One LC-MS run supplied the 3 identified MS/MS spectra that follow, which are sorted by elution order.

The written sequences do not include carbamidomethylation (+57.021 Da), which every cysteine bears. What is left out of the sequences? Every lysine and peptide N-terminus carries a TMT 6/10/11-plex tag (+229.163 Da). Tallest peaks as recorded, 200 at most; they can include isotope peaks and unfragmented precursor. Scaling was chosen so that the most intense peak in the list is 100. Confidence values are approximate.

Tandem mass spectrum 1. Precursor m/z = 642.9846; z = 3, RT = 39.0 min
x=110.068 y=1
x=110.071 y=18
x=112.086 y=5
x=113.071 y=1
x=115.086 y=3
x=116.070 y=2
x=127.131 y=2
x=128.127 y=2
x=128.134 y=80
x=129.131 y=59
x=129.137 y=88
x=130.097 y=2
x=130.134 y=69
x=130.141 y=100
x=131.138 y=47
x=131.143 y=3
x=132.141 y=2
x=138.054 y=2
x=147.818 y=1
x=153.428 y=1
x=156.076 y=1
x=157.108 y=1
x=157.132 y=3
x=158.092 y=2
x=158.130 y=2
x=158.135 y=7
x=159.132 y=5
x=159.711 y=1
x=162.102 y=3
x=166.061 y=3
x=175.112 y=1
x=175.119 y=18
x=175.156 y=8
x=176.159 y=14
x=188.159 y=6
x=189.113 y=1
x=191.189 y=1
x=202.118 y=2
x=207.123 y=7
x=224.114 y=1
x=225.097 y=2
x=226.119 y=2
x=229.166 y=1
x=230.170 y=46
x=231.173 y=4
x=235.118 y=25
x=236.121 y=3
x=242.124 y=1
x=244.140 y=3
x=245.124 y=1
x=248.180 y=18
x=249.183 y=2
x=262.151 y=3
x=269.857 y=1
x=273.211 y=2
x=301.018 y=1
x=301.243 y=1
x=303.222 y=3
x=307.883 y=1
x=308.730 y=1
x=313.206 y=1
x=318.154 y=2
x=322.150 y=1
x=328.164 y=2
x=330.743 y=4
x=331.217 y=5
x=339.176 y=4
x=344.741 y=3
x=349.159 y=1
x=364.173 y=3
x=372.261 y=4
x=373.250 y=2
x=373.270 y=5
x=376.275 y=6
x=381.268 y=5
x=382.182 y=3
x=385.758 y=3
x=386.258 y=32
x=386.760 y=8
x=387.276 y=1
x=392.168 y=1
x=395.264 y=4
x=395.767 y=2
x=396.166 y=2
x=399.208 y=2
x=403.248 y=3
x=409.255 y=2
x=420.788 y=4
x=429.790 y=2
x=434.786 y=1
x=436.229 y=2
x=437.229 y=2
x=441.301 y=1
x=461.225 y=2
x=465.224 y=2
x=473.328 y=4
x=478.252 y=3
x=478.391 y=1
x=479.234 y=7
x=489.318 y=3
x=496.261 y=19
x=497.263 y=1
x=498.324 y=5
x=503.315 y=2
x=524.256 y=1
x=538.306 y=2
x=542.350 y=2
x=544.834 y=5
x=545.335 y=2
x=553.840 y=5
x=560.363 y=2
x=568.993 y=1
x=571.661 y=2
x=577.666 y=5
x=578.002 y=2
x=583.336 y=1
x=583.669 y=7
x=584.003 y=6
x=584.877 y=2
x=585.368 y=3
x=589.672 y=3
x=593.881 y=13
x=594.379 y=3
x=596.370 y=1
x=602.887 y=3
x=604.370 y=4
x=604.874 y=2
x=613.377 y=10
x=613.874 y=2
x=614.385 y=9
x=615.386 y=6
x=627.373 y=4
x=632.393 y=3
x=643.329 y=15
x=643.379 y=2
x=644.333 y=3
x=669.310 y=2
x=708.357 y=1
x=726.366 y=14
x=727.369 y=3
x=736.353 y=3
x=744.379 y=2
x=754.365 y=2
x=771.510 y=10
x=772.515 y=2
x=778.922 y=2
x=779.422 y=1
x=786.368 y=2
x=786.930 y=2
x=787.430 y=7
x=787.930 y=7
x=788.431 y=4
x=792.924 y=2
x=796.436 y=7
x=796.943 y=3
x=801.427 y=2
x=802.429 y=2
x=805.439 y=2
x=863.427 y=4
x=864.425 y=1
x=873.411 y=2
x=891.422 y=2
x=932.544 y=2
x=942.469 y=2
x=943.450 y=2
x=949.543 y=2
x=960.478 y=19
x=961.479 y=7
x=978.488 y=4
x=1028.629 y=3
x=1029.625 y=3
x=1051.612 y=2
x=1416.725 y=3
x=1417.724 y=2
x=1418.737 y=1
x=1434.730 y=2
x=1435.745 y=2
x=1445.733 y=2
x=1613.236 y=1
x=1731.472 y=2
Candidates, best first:
#1 TKT[+79.9663]PHT[+79.9663]FPHSR, probability 99%
Molecular formula: C74[13C]8H131N21[15N]2O26P2
Mass error: -0.0 ppm
Peaks accounted for: [(110.071, "immonium H"), (112.086, "immonium R-NH3"), (127.131, "reporter ion"), (128.127, "reporter ion"), (128.134, "reporter ion"), (129.131, "reporter ion"), (129.137, "reporter ion"), (130.134, "reporter ion"), (130.141, "reporter ion"), (131.138, "reporter ion"), (131.143, "reporter ion"), (132.141, "reporter ion 13C"), (157.108, "y1-H2O"), (158.092, "y1-NH3"), (175.119, "y1"), (230.170, "tag ion"), (231.173, "tag ion 13C"), (244.140, "y2-H2O"), (245.124, "y2-NH3"), (262.151, "y2"), (303.222, "a1"), (322.150, "internal PHS"), (331.217, "b1"), (344.741, "b2(2+)"), (382.182, "y3-NH3"), (386.258, "b3-H3PO4(2+)"), (386.760, "b3-H3PO4(2+) 13C"), (399.208, "y3"), (434.786, "b4-H3PO4(2+)"), (478.252, "y4-H2O"), (479.234, "y4-NH3"), (496.261, "y4"), (497.263, "y4 13C"), (503.315, "b5-H3PO4(2+)"), (726.366, "y6-H3PO4"), (727.369, "y6-H3PO4 13C"), (771.510, "b3-H3PO4"), (772.515, "b3-H3PO4 13C"), (863.427, "y7-H3PO4"), (864.425, "y7-H3PO4 13C"), (960.478, "y8-H3PO4"), (961.479, "y8-H3PO4 13C")]

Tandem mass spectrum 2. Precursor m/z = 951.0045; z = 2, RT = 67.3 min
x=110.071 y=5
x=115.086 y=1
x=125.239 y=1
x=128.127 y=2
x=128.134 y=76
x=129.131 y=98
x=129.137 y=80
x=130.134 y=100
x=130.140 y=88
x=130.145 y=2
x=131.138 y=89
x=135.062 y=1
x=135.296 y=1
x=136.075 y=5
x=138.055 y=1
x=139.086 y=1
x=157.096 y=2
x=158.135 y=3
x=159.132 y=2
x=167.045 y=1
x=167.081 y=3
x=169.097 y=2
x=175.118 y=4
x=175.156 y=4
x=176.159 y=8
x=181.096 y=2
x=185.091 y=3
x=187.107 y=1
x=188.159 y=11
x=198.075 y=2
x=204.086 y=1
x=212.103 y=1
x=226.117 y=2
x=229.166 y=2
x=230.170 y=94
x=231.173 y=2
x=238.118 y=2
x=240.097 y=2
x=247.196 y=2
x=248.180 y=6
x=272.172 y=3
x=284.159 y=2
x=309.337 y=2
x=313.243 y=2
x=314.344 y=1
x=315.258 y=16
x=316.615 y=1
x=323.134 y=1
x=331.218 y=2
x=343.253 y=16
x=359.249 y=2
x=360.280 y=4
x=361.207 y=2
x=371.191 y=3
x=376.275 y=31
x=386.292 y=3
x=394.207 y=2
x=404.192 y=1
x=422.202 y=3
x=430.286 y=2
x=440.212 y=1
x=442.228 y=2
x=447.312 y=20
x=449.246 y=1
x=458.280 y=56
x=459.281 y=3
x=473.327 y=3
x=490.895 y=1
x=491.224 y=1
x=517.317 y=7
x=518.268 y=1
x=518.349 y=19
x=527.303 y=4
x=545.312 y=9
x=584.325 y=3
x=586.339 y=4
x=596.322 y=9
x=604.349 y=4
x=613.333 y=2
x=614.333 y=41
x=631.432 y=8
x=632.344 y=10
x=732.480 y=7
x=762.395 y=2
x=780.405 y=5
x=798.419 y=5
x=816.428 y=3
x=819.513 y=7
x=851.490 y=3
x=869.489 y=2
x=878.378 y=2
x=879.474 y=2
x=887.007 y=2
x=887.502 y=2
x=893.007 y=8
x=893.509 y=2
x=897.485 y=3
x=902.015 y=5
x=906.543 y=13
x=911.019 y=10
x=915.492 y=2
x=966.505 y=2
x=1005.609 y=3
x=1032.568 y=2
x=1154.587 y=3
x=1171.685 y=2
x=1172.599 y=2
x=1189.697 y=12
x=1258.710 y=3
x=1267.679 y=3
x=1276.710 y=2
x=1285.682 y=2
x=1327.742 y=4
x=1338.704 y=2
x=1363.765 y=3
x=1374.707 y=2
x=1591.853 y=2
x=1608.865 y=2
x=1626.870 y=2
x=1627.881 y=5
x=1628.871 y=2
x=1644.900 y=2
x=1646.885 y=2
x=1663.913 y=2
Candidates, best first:
#1 LDSS[+79.9663]PSVSSTLAAK, probability 95%
Molecular formula: C73[13C]8H140N17[15N]2O30P
Mass error: -0.8 ppm
Peaks accounted for: [(128.127, "reporter ion"), (128.134, "reporter ion"), (129.131, "reporter ion"), (129.137, "reporter ion"), (130.134, "reporter ion"), (130.140, "reporter ion"), (130.145, "reporter ion"), (131.138, "reporter ion"), (157.096, "internal PS-CO"), (167.081, "internal PS-H2O"), (169.097, "internal SV-H2O"), (185.091, "internal PS"), (187.107, "internal SV"), (230.170, "tag ion"), (231.173, "tag ion 13C"), (284.159, "internal PSV"), (315.258, "a1"), (343.253, "b1"), (359.249, "y1-NH3"), (371.191, "internal PSVS"), (376.275, "y1"), (430.286, "a2"), (447.312, "y2"), (458.280, "b2"), (459.281, "b2 13C"), (517.317, "a3"), (518.349, "y3"), (527.303, "b3-H2O"), (545.312, "b3"), (614.333, "b4-H3PO4"), (631.432, "y4"), (732.480, "y5"), (798.419, "b6-H3PO4"), (819.513, "y6"), (878.378, "b6-H2O"), (897.485, "b7-H3PO4"), (902.015, "p-H3PO4(2+)"), (906.543, "y7"), (1005.609, "y8"), (1171.685, "y10-H2O"), (1172.599, "b10-H3PO4"), (1189.697, "y10"), (1258.710, "y11-H3PO4"), (1285.682, "b11-H3PO4")]

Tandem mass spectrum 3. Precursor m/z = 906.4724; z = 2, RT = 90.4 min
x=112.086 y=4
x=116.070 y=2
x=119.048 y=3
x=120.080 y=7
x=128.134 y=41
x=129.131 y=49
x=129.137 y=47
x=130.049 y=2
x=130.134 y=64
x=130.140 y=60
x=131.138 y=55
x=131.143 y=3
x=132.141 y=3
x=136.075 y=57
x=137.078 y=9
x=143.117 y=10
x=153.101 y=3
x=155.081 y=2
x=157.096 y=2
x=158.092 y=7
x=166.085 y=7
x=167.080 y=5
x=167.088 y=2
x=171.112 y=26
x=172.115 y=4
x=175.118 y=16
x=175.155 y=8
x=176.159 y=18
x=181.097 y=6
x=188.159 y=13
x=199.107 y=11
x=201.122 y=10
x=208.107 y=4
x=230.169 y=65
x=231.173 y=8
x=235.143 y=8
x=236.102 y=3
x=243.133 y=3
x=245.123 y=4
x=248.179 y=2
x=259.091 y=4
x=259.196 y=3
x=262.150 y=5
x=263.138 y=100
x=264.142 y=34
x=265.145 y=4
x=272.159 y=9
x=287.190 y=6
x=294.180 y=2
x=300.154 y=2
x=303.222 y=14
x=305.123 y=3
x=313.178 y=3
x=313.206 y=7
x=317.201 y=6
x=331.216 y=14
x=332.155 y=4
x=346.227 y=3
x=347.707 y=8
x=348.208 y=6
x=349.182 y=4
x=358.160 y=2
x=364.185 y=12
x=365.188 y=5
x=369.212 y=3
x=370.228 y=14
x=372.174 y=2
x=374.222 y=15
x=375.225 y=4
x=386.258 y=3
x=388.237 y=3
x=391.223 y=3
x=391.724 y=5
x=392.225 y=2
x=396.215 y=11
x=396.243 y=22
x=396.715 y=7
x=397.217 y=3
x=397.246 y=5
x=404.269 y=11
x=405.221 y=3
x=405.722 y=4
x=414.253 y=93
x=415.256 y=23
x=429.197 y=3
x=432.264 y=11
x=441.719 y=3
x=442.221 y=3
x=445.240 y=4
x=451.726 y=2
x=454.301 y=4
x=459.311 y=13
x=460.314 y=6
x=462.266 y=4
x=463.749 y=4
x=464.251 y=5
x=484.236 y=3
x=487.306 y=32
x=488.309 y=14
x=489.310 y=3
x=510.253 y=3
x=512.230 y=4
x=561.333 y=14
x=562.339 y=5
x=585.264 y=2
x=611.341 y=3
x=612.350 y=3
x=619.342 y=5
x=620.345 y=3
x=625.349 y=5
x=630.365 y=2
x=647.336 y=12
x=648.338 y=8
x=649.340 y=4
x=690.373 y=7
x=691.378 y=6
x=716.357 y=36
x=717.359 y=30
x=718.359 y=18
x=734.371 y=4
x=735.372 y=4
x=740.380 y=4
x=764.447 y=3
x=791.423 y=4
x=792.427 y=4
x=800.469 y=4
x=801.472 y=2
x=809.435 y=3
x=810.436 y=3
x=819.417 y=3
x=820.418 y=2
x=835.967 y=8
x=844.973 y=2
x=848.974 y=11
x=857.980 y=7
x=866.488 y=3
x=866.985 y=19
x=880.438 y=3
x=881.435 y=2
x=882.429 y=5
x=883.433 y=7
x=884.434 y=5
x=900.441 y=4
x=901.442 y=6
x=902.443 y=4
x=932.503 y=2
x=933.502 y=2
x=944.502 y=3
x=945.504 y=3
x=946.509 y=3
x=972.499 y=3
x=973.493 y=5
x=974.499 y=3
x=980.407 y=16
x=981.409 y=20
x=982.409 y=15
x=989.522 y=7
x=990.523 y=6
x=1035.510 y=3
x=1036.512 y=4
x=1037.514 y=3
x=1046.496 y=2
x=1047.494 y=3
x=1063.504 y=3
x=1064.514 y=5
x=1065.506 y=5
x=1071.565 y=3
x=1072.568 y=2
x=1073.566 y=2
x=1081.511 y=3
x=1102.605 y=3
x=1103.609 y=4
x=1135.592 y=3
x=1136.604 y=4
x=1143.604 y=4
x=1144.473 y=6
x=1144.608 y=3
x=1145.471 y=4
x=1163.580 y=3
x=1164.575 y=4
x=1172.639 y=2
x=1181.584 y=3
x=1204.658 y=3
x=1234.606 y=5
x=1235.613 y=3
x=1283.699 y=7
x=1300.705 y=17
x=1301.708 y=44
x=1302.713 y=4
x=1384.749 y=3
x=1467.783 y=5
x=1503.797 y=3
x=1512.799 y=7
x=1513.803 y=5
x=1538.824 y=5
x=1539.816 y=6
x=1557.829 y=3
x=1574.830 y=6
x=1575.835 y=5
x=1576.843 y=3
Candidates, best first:
#1 TT[+79.9663]PTLGLEEVLSSR, probability 98%
Molecular formula: C72[13C]4H132N18[15N]O29P
Mass error: +1.2 ppm
Peaks accounted for: [(112.086, "immonium R-NH3"), (128.134, "reporter ion"), (129.131, "reporter ion"), (129.137, "reporter ion"), (130.134, "reporter ion"), (130.140, "reporter ion"), (131.138, "reporter ion"), (131.143, "reporter ion"), (132.141, "reporter ion 13C"), (158.092, "y1-NH3"), (175.118, "y1"), (230.169, "tag ion"), (231.173, "tag ion 13C"), (245.123, "y2-NH3"), (262.150, "y2"), (272.159, "internal TLG"), (300.154, "internal GLE"), (303.222, "a1"), (331.216, "b1"), (332.155, "y3-NH3"), (349.182, "y3"), (358.160, "internal EEV"), (369.212, "internal PTLG"), (372.174, "internal LEE"), (414.253, "b2-H3PO4"), (415.256, "b2-H3PO4 13C"), (429.197, "internal GLEE"), (445.240, "y4-NH3"), (462.266, "y4"), (484.236, "a2"), (512.230, "b2"), (561.333, "y5"), (562.339, "y5 13C"), (611.341, "internal PTLGLE"), (612.350, "b4-H3PO4"), (690.373, "y6"), (691.378, "y6 13C"), (819.417, "y7"), (820.418, "y7 13C"), (880.438, "b6"), (881.435, "b6 13C"), (932.503, "y8"), (933.502, "y8 13C"), (972.499, "y9-NH3"), (989.522, "y9"), (990.523, "y9 13C"), (1102.605, "y10"), (1300.705, "y12")]

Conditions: Source organism: Homo sapiens. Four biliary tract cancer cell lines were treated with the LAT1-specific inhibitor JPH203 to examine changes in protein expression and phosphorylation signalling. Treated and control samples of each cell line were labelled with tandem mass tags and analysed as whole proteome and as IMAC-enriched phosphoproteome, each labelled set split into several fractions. Sample details: strain: KKU-100; material: biliary tract cancer cells; extract: IMAC phosphopeptide enrichment. Enzyme: trypsin. Instrument of acquisition: Q Exactive.